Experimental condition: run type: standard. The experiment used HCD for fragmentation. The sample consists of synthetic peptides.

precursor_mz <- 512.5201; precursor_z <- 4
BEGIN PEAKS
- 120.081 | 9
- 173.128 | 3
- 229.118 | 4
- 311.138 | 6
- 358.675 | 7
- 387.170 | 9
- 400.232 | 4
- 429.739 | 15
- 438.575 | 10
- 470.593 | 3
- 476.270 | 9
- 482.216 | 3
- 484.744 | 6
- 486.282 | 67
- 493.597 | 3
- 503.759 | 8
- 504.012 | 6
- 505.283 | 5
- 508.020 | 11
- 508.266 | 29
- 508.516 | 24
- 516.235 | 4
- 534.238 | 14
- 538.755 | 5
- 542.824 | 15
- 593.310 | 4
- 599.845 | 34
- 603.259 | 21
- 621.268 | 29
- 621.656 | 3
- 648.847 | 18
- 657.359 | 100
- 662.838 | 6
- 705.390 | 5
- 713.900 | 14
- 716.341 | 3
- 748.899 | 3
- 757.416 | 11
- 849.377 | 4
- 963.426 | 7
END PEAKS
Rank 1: PASMFSIDNILAARPRC[+57.0215]K (confidence 90%)
Modified residues: carbamidomethylation on C17
Theoretical neutral mass: 2046.0503 Da
Precursor mass error: +0.5 ppm
Bonds covered: 8 of 17
Neutral mass: 2046.051 Da
Fragment annotation: [(120.081, "Imm-F"), (229.118, "ID internal"), (387.170, "b4"), (400.232, "y10 3+"), (429.739, "y7 2+"), (438.575, "y11 3+"), (476.270, "y12 3+"), (486.282, "y8 2+"), (505.283, "y13 3+"), (508.020, "prec-H2O 4+"), (508.266, "prec-NH3 4+"), (508.516, "prec-NH3 4+ iso1"), (534.238, "b5"), (542.824, "y9 2+"), (599.845, "y10 2+"), (603.259, "b6-H2O"), (621.268, "b6"), (648.847, "y11-NH3 2+"), (657.359, "y11 2+"), (705.390, "y12-NH3 2+"), (713.900, "y12 2+"), (716.341, "b7-H2O"), (748.899, "y13-NH3 2+"), (757.416, "y13 2+"), (849.377, "b8"), (963.426, "b9")]